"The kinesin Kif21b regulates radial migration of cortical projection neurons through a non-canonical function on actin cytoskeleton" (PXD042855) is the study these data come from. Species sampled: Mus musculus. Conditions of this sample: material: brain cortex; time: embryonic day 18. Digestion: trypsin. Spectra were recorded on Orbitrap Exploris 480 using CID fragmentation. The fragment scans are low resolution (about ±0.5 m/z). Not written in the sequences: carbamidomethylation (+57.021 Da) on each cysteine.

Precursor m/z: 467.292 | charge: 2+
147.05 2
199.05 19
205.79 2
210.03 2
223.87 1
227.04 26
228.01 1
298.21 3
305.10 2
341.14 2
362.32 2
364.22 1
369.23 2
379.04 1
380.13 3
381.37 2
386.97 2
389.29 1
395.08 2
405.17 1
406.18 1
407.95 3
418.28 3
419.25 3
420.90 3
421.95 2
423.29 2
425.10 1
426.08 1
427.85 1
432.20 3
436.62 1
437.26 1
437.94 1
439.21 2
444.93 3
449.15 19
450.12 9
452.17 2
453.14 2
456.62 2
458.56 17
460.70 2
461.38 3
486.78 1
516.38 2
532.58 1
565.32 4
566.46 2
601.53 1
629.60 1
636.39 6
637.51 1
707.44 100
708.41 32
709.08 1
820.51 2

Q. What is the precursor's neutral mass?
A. 932.569 Da, the result of (m/z minus 1.00728) times 2.

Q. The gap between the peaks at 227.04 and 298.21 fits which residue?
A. A residue mass of 71.04, that of alanine (A), matches the observed gap of 71.17.

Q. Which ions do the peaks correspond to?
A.
y4	418.28
y5 +F	565.32
y6 +A	636.39
y7 +A	707.44
b2 +II	227.04
b3 +A	298.21
a2	199.05
precursor-H2O 2+	458.56
y5 isotope	566.46
y6 isotope	637.51
y7 isotope	708.41

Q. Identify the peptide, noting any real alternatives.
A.
1. IIAAFIGTK (prob. 0.99)

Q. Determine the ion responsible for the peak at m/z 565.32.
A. m/z 565.32 is y5: the last 5 residues (FIGTK), charge 1+.

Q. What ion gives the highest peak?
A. m/z 707.44 represents y7, namely the last 7 residues (AAFIGTK), charge 1+.